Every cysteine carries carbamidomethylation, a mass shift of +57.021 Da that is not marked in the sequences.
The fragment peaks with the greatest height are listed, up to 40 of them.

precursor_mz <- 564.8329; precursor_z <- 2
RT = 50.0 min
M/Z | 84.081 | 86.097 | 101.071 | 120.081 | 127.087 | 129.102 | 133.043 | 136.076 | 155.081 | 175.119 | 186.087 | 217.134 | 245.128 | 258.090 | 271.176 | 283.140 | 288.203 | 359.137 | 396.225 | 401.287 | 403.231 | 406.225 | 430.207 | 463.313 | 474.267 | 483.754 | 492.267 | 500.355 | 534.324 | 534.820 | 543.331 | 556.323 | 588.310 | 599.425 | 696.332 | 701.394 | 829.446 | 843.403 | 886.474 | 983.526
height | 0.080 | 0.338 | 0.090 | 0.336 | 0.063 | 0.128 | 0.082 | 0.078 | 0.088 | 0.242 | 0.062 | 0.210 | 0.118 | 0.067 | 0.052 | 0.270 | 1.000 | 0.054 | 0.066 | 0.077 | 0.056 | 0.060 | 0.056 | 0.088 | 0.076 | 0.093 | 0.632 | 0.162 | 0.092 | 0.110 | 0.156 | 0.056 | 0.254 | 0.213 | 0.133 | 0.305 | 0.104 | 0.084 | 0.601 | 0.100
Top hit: CPTK(carb)VVLLR (confidence 80%); or (carb)-CPTKVVLLR (confidence 10%)
Protein match: Splicing factor 45 (RBM17, Q96I25)
Protein positions: 302-310
Precursor neutral mass: 1127.651 Da
Matched peaks, assuming the first: 175.119 -> y1, 288.203 -> y2, 401.287 -> y3, 500.355 -> y4, 599.425 -> y5, 258.090 -> b2, 359.137 -> b3, 271.176 -> y2-17, 133.043 -> a1, 556.323 -> precursor-17^2, 86.097 -> imm. L/I

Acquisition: The sample was obtained from Homo sapiens. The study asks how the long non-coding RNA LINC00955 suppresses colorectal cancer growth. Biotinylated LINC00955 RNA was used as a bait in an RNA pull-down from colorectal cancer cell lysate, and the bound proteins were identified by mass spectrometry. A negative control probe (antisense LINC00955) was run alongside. Digested with trypsin. Mass spectrometer Q Exactive HF, fragmentation HCD.